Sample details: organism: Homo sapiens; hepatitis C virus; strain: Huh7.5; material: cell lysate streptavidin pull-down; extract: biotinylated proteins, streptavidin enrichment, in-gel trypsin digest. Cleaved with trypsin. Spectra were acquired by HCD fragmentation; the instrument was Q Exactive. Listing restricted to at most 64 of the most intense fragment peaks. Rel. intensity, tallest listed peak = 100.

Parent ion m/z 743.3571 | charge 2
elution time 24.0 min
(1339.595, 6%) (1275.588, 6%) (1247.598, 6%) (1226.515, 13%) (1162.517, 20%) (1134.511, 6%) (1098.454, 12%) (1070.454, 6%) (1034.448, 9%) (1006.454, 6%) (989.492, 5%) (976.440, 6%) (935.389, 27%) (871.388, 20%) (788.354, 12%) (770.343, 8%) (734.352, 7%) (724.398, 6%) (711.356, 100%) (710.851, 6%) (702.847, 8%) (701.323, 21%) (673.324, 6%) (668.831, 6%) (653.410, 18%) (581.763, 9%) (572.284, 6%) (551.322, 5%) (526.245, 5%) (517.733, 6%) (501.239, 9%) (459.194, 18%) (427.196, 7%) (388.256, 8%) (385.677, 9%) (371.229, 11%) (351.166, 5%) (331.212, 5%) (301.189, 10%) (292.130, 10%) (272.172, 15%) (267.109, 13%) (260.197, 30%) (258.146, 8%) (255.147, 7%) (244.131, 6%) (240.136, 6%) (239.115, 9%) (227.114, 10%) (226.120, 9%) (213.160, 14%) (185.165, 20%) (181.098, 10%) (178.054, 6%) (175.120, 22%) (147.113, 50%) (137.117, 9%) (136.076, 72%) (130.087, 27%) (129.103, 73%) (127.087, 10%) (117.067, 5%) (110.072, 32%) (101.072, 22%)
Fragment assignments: 147.113: y1 +K, 260.197: y2 +I, 388.256: y3 +Q, 551.322: y4 +Y, 501.239: b4, 572.284: b5 +A, 701.323: b6 +E, 351.166: b6++, 788.354: b7 +S, 935.389: b8 +M[+15.9949], 1098.454: b9 +Y, 1226.515: b10 +Q, 1339.595: b11 +I, 129.103: y1-H2O, 130.087: y1-NH3, 371.229: y3-NH3, 227.114: b2-NH3, 770.343: b7-H2O, 385.677: b7-H2O++, 871.388: b8-CH4SO, 459.194: b8-H2O++, 1162.517: b10-CH4SO, 673.324: a6, 1070.454: a9, 711.356: p-CH4SO++, 734.352: p-H2O++, 101.072: immonium Q, 136.076: immonium Y
Putative IDs:
1. SRAE[+57.0215]AESM[+15.9949]YQIK | medium, 65%
Neutral mass: 1484.700 Da